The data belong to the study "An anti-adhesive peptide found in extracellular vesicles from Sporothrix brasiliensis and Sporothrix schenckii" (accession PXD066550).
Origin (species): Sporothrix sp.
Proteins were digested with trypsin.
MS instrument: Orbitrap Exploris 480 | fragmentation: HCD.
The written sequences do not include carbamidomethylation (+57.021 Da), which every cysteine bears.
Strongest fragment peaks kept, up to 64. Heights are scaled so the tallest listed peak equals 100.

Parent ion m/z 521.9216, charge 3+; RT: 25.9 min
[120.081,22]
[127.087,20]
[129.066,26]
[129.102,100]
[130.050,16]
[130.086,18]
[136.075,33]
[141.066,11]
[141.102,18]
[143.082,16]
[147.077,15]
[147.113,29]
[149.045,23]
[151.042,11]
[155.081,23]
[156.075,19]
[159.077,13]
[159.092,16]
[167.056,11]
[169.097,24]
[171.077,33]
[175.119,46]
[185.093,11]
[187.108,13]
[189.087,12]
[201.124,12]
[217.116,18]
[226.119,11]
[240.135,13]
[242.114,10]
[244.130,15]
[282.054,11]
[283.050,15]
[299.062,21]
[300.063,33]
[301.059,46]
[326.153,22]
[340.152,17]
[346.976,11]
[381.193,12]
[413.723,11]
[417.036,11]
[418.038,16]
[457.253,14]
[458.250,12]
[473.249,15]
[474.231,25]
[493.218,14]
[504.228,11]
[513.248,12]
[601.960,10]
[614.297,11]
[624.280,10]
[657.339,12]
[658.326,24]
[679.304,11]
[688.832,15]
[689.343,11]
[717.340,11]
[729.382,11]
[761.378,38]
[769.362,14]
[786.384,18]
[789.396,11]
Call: PSGHNWVQGQGSGPR
Conf.: confident, 99%
Other contenders: none found
Modifications: none | Molecular formula: C66H98N24O21 | Calculated monoisotopic mass: 1562.7338 Da | Bonds covered: 8 of 14
Assignments: 175.119 [y1+], 473.249 [y5+], 658.326 [y7+], 786.384 [y8+], 185.093 [b2+], 242.114 [b3+], 493.218 [b5+], 679.304 [b6+], 340.152 [b6++], 769.362 [y8-NH3+], 159.092 [immonium W]